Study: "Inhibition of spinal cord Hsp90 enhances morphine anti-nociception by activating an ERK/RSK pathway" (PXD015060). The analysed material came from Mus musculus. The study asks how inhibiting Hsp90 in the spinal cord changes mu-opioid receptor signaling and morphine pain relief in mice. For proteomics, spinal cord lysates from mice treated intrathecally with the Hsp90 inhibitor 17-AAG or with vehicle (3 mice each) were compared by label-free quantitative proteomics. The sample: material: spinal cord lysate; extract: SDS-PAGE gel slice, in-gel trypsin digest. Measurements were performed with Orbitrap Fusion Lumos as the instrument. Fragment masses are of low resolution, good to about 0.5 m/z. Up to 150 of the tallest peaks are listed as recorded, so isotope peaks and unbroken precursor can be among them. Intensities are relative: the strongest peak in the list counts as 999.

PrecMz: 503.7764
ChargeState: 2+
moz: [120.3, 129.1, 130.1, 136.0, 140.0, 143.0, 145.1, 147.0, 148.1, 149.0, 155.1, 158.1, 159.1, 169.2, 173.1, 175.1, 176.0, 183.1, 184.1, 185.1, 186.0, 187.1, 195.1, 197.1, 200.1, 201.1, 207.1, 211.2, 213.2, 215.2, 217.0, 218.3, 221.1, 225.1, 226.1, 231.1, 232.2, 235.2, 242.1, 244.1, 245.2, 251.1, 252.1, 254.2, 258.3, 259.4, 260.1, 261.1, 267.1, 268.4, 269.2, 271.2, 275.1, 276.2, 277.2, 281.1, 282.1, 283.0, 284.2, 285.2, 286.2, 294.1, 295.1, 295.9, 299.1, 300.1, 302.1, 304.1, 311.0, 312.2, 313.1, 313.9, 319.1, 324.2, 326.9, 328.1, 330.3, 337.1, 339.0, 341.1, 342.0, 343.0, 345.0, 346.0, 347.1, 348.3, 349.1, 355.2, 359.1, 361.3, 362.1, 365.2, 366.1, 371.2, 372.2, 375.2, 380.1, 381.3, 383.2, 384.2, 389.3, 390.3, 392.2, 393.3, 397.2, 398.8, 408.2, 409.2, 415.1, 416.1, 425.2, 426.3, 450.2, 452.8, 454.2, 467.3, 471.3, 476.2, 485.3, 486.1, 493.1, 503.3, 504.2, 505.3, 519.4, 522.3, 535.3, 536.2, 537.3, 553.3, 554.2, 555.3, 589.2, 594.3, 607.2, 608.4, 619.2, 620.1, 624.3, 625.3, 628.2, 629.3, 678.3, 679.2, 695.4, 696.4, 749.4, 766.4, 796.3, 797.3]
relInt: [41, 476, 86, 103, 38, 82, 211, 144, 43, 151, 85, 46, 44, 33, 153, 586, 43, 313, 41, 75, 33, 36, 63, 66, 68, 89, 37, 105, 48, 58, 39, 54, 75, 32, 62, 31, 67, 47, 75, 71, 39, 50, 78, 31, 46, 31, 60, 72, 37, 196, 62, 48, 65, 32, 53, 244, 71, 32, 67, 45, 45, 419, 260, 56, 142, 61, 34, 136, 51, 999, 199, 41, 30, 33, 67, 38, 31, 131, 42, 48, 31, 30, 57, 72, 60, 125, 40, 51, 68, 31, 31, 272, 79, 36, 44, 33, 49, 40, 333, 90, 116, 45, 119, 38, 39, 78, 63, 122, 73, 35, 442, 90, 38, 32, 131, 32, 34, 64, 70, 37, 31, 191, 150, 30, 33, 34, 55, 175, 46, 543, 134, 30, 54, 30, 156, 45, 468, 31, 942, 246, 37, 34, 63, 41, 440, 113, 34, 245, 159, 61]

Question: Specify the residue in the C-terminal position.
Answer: R (arginine).

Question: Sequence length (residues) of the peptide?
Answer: A total of 9 residues.

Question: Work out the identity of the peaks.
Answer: 175.1 y1+, 312.2 y2+, 425.2 y3+, 553.3 y4+, 624.3 y5+, 695.4 y6+, 348.3 y6++, 796.3 y7+, 211.2 b2+, 383.2 b4+, 454.2 b5+, 365.2 b4-H2O+, 183.1 a2+, 284.2 a3+, 294.1 b3-H2O+ or y2-H2O+, 384.2 b4+ isotope, 426.3 y3+ isotope, 554.2 y4+ isotope, 625.3 y5+ isotope, 696.4 y6+ isotope, 797.3 y7+ isotope

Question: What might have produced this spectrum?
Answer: {"(-17.03)-QVTAAQLHR": "99%"}

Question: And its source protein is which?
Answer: Large ribosomal subunit protein uL13m (Mrpl13, Q9D1P0), residues 89 to 97.